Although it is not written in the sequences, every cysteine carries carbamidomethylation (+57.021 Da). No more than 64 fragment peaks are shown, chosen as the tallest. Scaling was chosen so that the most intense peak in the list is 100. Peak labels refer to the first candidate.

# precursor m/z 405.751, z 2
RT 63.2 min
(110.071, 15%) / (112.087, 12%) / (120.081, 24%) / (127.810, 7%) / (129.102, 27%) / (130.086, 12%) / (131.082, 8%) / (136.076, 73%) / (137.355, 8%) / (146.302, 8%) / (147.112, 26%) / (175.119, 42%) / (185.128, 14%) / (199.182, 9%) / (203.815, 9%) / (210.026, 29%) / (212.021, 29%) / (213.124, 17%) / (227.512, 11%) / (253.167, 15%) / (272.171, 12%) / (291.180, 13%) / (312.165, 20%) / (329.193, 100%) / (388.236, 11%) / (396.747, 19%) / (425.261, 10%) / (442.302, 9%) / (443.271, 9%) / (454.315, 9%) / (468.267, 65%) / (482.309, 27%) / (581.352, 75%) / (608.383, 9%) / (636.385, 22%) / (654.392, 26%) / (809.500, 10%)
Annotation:
- 175.119: y1 +R
- 329.193: y3 +PG
- 213.124: b2 +(+27.99)-AL
- 482.309: b4 +LR
- 636.385: b6 +PG
- 312.165: y3-NH3
- 468.267: y4-NH3
- 581.352: y5-NH3
- 291.180: y5-NH3(2+)
- 185.128: a2
- 454.315: a4
- 396.747: precursor-H2O(2+)
- 112.087: immonium R-NH3
Shortlist:
1. (+27.99)-ALLRPGR	0.80

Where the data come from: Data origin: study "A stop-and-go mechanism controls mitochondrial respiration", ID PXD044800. Source species: Saccharomyces cerevisiae. Sample conditions: material: mitochondria. Proteins were proteolysed with trypsin. Acquisition instrument: Orbitrap Exploris 480.